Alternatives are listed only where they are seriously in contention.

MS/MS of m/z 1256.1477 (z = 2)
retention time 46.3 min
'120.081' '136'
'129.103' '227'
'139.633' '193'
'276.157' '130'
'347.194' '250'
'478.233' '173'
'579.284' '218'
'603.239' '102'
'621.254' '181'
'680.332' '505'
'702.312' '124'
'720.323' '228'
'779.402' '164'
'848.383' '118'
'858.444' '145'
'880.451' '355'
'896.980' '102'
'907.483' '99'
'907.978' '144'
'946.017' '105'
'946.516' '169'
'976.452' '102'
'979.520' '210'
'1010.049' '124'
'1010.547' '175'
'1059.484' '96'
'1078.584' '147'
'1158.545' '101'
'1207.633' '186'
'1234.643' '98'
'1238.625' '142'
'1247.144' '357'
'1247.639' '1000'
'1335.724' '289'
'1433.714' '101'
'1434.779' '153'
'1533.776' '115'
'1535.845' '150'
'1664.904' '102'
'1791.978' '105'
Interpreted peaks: immonium F 120.081; y1-18 129.103; y2 276.157; y3 347.194; y4 478.233; y5 579.284; b5-18 603.239; b5 621.254; y6 680.332; b6-18 702.312; b6 720.323; y7 779.402; b7 848.383; b15-17^2 858.444; y8 880.451; b16-18^2 907.483; b16-17^2 907.978; y17^2 946.017; y17^2 13C 946.516; b8 976.452; y9 979.520; y18^2 1010.049; y18^2 13C 1010.547; b9-18 1059.484; y10 1078.584; b10-18 1158.545; y11 1207.633; prec-18^2 1247.144; prec-17^2 1247.639; y12 1335.724; b12 1433.714; y13 1434.779; y14 1535.845; y16 1791.978
Plausible peptides:
1. ESFEQVQQTVKEVVTVTTMAEK | 0.99
Calculated mass: 2510.2574 Da
Backbone bonds with an ion: 17 of 21
Protein match: Methyl-accepting chemotaxis protein (DVU_1857, Q72AY3)
Taxon: Nitratidesulfovibrio vulgaris
Neutral mass: 2510.281 Da

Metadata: Species in the dataset: Nitratidesulfovibrio vulgaris str. Hildenborough and Methanococcus maripaludis S2. Digestion: trypsin. Spectra were acquired by HCD fragmentation; the instrument was Orbitrap Exploris 480.